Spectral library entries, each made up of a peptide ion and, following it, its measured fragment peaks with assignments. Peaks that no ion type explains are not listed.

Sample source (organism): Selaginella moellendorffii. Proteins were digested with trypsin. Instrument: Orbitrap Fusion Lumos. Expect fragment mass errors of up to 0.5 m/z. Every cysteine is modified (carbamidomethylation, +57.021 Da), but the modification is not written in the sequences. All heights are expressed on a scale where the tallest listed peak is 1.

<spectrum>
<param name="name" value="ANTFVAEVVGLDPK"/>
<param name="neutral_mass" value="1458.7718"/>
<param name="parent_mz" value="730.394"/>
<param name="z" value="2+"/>
<mz_array>244.3 359.3 360.3 472.5 515.3 529.4 530.5 533.4 604.5 628.5 716.5 721.8 814.6 815.5 816.6 832.7 856.6 857.7 913.6 927.7 928.8 931.7 932.7 988.7 989.8 1026.8 1027.8 1083.8 1084.8 1085.9 1101.8 1102.8 1173.8 1216.8 1217.8</mz_array>
<intensity_array>0.149 0.280 0.069 0.084 0.058 0.455 0.124 0.110 0.062 0.238 0.107 1.000 0.067 0.113 0.066 0.110 0.205 0.113 0.088 0.430 0.321 0.283 0.132 0.150 0.100 0.231 0.181 0.127 0.137 0.089 0.599 0.457 0.092 0.271 0.255</intensity_array>
<ann>"y2+" "y3+" "y3+ M+1" "y4+" "b5-H2O+" "y5+" "y5+ M+1" "b5+" "b6+" "y6+" "b7-NH3+" "prec-H2O++" "b8-H2O+" "b8-NH3+" "b8-NH3+ M+1" "b8+" "y8+" "y8+ M+1" "b9-H2O+" "y9+" "y9+ M+1" "b9+" "b9+ M+1" "b10+" "b10+ M+1" "y10+" "y10+ M+1" "b11-H2O+" "b11-NH3+" "b11-NH3+ M+1" "b11+" "b11+ M+1" "y11+" "b12+" "b12+ M+1"</ann>
</spectrum>
Confidence: 0.99

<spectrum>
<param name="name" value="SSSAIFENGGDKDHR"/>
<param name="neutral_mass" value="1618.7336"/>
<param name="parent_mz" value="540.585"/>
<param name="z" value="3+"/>
<mz_array>312.3 315.2 333.3 446.3 447.4 482.8 514.5 588.1 644.6 654.8 680.2 723.7 767.0</mz_array>
<intensity_array>0.111 0.048 0.039 0.092 0.018 0.169 0.133 0.821 0.432 0.044 0.260 1.000 0.039</intensity_array>
<ann>"y2+" "b4-H2O+" "b4+" "b5+" "b5+ M+1" "y13+++ or b14+++" "y9++" "y10++" "y11++" "b13++" "y12++" "y13++ or b14++" "y14++"</ann>
</spectrum>
Confidence: 0.99

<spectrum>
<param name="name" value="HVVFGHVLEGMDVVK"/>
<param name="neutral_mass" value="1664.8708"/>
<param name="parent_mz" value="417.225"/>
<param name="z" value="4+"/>
<mz_array>246.2 345.4 403.0 445.5 460.4 461.3 510.1 538.5 591.3 595.2 604.2 648.6 649.5 661.7</mz_array>
<intensity_array>0.059 0.107 0.082 0.099 0.423 0.142 0.186 1.000 0.039 0.110 0.168 0.077 0.014 0.158</intensity_array>
<ann>"y2+" "y3+" "b11+++" "b8++" "y4+" "y4+ M+1" "b9++" "b10++" "y5+" "b11-H2O++" "b11++" "y6+" "y6+ M+1" "b12++"</ann>
</spectrum>
Confidence: 0.99